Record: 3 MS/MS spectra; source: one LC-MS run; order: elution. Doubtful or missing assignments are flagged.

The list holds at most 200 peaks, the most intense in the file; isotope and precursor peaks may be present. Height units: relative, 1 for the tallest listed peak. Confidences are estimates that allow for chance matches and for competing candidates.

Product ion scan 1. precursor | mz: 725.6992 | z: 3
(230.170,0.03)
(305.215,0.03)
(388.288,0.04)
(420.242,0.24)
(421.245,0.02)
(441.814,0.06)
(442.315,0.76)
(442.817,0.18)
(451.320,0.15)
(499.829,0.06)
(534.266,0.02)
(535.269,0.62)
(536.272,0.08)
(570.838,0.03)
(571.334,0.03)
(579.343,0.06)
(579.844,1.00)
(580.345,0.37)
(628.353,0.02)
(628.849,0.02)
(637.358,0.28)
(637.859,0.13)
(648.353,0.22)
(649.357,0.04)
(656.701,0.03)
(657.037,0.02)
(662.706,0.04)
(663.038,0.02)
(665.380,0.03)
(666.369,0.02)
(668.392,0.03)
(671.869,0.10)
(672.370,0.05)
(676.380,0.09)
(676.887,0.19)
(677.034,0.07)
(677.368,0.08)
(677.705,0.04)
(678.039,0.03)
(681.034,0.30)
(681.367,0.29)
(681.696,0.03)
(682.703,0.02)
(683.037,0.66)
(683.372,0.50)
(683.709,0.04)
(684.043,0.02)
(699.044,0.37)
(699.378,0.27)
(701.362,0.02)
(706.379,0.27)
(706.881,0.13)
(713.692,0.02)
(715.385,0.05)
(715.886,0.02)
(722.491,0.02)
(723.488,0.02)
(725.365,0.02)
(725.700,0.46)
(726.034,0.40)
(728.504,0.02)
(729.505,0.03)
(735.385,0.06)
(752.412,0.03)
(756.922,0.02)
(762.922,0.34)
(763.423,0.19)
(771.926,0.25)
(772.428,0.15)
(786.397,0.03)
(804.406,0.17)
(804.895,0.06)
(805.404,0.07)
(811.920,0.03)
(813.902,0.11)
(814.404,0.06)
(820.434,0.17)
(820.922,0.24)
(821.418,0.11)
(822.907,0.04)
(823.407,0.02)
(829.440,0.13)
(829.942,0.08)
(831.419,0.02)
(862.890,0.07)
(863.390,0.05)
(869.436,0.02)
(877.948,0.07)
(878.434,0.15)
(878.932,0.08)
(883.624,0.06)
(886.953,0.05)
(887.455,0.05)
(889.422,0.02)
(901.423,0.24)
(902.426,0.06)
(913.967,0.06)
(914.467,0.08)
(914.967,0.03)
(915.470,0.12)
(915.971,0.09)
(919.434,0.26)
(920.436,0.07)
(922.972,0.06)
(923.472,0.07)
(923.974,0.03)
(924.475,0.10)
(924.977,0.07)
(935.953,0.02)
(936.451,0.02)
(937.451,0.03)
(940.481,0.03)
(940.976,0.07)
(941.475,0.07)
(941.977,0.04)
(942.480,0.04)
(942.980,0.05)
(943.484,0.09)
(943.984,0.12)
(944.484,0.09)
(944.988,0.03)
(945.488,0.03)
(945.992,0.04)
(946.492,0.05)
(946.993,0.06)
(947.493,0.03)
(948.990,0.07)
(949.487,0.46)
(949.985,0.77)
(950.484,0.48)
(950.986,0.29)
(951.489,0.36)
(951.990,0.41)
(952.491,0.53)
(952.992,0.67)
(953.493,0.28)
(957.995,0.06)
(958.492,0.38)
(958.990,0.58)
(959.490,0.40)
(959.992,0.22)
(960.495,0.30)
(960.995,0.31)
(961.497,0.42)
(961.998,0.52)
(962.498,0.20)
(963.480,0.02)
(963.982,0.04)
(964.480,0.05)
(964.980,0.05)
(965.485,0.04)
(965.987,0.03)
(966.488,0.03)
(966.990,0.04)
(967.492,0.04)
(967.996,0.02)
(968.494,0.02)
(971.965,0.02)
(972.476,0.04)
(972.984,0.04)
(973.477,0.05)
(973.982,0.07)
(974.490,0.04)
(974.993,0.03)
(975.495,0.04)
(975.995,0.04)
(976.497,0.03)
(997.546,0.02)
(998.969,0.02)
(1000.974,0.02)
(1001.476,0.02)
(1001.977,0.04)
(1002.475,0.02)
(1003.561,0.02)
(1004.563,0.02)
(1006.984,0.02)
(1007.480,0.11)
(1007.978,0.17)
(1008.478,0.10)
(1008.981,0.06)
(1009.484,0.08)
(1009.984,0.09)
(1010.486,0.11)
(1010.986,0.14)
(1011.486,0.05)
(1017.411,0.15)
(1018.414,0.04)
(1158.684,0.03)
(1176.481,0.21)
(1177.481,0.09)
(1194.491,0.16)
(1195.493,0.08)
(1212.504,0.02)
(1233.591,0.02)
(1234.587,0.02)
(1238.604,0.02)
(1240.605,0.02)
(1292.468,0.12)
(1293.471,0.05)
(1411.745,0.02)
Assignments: 305.22 cleaved tag; 420.24 b1; 421.25 b1 iso1; 442.32 y2(2+); 442.82 y2(2+) iso1; 451.32 y1; 499.83 y3(2+); 535.27 b2; 536.27 b2 iso1; 570.84 y4-H2O(2+); 571.33 y4-NH3(2+); 579.84 y4(2+); 580.35 y4(2+) iso1; 628.35 y5-H2O(2+); 628.85 y5-NH3(2+); 637.36 y5(2+); 637.86 y5(2+) iso1; 648.35 b3; 649.36 b3 iso1; 671.87 y6-H3PO4(2+); 672.37 y6-H3PO4(2+) iso1; 715.39 y7-H3PO4(2+); 715.89 y7-H3PO4(2+) iso1; 725.70 parent(3+); 726.03 parent(3+) iso1; 735.39 b4; 771.93 y8-H3PO4(2+); 772.43 y8-H3PO4(2+) iso1; 804.41 b5-H3PO4; 805.40 b5-H3PO4 iso1; 813.90 b9-H3PO4(2+); 814.40 b9-H3PO4(2+) iso1; 820.92 y8(2+); 821.42 y8(2+) iso1; 829.44 y9-H3PO4(2+); 829.94 y9-H3PO4(2+) iso1; 862.89 b9(2+); 863.39 b9(2+) iso1; 878.43 y9(2+); 878.93 y9(2+) iso1; 883.62 y2; 919.43 b6-H3PO4; 920.44 b6-H3PO4 iso1; 1017.41 b6; 1018.41 b6 iso1; 1158.68 y4; 1194.49 b8-H3PO4; 1195.49 b8-H3PO4 iso1; 1292.47 b8; 1293.47 b8 iso1
Top hit: (tmtpro)-DDLSS(ph)DC(cam)DK(tmtpro)K(tmtpro)
Assignment confidence: 98%

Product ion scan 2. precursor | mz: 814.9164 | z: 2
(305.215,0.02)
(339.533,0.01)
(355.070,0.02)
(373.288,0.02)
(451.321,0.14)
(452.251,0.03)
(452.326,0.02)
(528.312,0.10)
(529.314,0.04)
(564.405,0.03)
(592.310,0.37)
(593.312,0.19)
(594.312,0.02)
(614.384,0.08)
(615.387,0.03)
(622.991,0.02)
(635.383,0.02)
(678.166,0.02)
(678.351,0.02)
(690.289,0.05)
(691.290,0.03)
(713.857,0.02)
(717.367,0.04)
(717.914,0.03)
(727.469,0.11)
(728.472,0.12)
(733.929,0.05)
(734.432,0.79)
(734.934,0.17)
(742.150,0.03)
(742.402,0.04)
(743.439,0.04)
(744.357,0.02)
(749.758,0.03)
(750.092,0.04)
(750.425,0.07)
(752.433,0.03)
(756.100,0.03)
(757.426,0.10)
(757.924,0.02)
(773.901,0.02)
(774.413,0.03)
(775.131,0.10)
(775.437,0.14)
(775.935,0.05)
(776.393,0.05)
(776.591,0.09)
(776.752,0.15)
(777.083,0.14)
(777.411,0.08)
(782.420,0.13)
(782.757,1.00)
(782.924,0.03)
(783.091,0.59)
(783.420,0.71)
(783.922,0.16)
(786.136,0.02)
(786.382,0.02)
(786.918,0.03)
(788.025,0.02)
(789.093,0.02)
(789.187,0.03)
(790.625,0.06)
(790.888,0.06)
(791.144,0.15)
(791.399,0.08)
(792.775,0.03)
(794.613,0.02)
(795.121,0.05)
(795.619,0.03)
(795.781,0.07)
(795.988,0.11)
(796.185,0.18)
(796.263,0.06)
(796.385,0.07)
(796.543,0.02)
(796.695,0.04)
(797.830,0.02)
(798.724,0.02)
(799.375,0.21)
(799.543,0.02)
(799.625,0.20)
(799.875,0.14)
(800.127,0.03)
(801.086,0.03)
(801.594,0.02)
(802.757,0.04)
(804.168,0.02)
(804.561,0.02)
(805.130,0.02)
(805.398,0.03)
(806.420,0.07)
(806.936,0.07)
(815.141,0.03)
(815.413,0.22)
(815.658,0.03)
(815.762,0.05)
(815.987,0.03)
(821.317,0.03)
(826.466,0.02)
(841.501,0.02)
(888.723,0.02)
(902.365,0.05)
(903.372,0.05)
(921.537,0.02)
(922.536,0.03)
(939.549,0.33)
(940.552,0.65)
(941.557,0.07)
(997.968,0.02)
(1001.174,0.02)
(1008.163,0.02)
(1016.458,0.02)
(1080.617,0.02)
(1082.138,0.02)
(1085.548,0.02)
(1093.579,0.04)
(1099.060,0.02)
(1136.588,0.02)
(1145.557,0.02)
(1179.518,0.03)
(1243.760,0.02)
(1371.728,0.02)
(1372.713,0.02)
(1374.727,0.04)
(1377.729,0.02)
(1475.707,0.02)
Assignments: 305.22 cleaved tag; 451.32 y1; 452.25 b1; 452.33 y1 iso1; 592.31 b3-H3PO4; 593.31 b3-H3PO4 iso1; 594.31 b3-H3PO4 iso2; 614.38 y2; 615.39 y2 iso1; 690.29 b3; 691.29 b3 iso1; 727.47 y3; 782.92 parent-CH4SO(2+); 902.37 b5; 903.37 b5 iso1; 921.54 y5-H2O; 922.54 y5-H2O iso1; 939.55 y5
Top hit: (tmtpro)-M(ox)GT(ph)PDIYK(tmtpro)
Assignment confidence: 90%

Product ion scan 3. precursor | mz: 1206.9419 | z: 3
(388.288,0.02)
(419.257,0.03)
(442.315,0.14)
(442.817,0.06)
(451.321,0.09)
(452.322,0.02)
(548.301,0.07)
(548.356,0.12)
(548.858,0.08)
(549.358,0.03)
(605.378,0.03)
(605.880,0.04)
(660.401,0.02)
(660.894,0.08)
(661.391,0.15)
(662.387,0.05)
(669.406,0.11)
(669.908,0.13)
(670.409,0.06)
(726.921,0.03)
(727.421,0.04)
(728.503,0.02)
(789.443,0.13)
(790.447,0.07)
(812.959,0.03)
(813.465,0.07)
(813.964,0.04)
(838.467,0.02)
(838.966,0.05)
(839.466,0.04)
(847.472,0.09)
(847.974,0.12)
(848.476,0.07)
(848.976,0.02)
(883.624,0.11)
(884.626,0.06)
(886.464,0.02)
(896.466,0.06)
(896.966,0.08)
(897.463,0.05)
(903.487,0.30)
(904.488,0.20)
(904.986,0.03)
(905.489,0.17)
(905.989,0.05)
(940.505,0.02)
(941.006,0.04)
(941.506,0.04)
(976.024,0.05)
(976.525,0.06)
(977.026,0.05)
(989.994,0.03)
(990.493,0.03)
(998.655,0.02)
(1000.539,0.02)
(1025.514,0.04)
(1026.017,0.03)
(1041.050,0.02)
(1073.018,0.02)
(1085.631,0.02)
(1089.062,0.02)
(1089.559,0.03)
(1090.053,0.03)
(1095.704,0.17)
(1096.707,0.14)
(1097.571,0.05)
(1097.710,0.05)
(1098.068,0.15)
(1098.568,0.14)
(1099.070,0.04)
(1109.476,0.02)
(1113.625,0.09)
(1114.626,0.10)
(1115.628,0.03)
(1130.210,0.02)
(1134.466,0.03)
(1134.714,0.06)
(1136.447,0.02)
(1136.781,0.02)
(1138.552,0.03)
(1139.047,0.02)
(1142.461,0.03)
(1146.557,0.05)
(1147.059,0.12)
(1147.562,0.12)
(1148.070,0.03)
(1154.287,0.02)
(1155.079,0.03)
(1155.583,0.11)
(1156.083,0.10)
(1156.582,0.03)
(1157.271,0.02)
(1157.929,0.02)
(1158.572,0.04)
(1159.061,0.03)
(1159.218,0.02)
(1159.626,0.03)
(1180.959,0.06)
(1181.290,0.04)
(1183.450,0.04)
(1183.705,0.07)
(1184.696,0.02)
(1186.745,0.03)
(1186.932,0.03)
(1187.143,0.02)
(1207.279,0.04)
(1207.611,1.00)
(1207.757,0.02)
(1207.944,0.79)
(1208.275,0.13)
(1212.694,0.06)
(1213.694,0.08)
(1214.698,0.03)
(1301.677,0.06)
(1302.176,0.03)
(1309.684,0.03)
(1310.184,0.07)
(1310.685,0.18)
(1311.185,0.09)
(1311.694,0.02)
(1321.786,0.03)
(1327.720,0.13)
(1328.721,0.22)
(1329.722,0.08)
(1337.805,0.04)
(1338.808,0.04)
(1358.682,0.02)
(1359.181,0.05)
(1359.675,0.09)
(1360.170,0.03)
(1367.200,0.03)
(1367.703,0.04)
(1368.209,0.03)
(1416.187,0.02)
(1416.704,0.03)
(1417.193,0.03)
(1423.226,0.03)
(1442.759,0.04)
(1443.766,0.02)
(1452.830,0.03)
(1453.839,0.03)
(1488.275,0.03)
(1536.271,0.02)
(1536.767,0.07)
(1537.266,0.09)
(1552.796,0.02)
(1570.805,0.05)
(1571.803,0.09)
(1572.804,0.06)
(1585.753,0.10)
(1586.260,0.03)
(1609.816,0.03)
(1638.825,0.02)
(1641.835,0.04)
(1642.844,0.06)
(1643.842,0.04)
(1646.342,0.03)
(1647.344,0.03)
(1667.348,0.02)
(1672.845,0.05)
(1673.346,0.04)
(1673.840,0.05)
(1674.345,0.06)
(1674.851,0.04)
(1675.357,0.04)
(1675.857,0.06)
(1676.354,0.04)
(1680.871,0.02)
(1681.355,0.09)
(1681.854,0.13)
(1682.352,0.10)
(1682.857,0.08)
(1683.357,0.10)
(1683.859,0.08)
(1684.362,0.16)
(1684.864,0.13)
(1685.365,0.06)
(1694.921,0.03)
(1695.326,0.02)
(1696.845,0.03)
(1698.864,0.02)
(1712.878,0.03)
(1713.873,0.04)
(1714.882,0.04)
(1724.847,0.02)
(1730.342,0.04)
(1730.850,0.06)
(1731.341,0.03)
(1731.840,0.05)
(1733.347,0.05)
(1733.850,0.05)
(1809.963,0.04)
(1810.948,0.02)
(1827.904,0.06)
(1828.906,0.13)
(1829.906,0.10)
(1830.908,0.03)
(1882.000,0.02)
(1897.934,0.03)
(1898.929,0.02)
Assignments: 419.26 b1; 442.32 y2(2+); 442.82 y2(2+) iso1; 451.32 y1; 452.32 y1 iso1; 548.30 b2; 548.36 y4(2+); 548.86 y4(2+) iso1; 549.36 y4(2+) iso2; 605.38 y5(2+); 605.88 y5(2+) iso1; 660.40 y6-H2O(2+); 660.89 y6-NH3(2+); 661.39 b3; 669.41 y6(2+); 669.91 y6(2+) iso1; 670.41 y6(2+) iso2; 726.92 y7(2+); 727.42 y7(2+) iso1; 789.44 b4; 790.45 b4 iso1; 812.96 y9(2+); 847.47 y10-H3PO4(2+); 847.97 y10-H3PO4(2+) iso1; 848.48 y10-H3PO4(2+) iso2; 848.98 y10-H3PO4(2+) iso3; 883.62 y2; 884.63 y2 iso1; 886.46 b5-NH3; 896.47 y10(2+); 896.97 y10(2+) iso1; 897.46 y10(2+) iso2; 903.49 b5; 904.49 b5 iso1; 905.49 b5 iso2; 940.51 y12-H3PO4(2+); 941.01 y12-H3PO4(2+) iso1; 941.51 y12-H3PO4(2+) iso2; 976.02 y13-H3PO4(2+); 976.53 y13-H3PO4(2+) iso1; 977.03 y13-H3PO4(2+) iso2; 998.66 y3; 1000.54 b6; 1085.63 a7; 1095.70 y4; 1096.71 y4 iso1; 1097.57 y15-H3PO4(2+); 1097.71 y4 iso2; 1113.63 b7; 1114.63 b7 iso1; 1115.63 b7 iso2; 1146.56 y15(2+); 1147.06 y15(2+) iso1; 1147.56 y15(2+) iso2; 1148.07 y15(2+) iso3; 1155.08 y16-H3PO4(2+); 1184.70 a8; 1212.69 b8; 1213.69 b8 iso1; 1214.70 b8 iso2; 1310.69 b9-NH3; 1311.69 b9-NH3 iso1; 1327.72 b9; 1337.81 y6; 1338.81 y6 iso1; 1358.68 y19(2+); 1359.18 y19(2+) iso1; 1359.68 y19(2+) iso2; 1360.17 y19(2+) iso3; 1452.83 y7; 1453.84 y7 iso1; 1536.27 y22(2+); 1536.77 y22(2+) iso1; 1537.27 y22(2+) iso2; 1552.80 b11-H2O; 1570.81 b11; 1571.80 b11 iso1; 1572.80 b11 iso2; 1641.84 b12; 1642.84 b12 iso1; 1643.84 b12 iso2; 1712.88 b13; 1713.87 b13 iso1; 1714.88 b13 iso2; 1827.90 b14
Top hit: (tmtpro)-NEIQNPLVDNEAADS(ph)TADQNPDK(tmtpro)K(tmtpro)
Assignment confidence: 80%
Next best: (tmtpro)-NEIQNPLVDNEAADST(ph)ADQNPDK(tmtpro)K(tmtpro) 20%
Same sequence; the site is what is uncertain.

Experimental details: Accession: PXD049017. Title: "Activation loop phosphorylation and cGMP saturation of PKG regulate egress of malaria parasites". Organism of origin: Plasmodium falciparum 3D7. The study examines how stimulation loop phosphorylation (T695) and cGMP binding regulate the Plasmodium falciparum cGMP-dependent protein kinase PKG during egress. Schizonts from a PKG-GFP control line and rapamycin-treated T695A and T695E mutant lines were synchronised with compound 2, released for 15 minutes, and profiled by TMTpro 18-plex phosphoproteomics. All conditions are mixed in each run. Sample details: strain: 3D7; material: schizonts; treatment: compound 2 for 2 h then washout for 15 min; extract: phosphopeptides (SMOAC TiO2 and Fe-NTA), high pH reversed-phase fraction; tmt mix: PKG-GFP control, pkg T695A and pkg T695E lines (rapamycin treated), 3 biological x 2 technical replicates; fraction: 4. Peptides were produced with trypsin as the protease. Spectra were acquired by CID fragmentation; the instrument was Orbitrap Eclipse.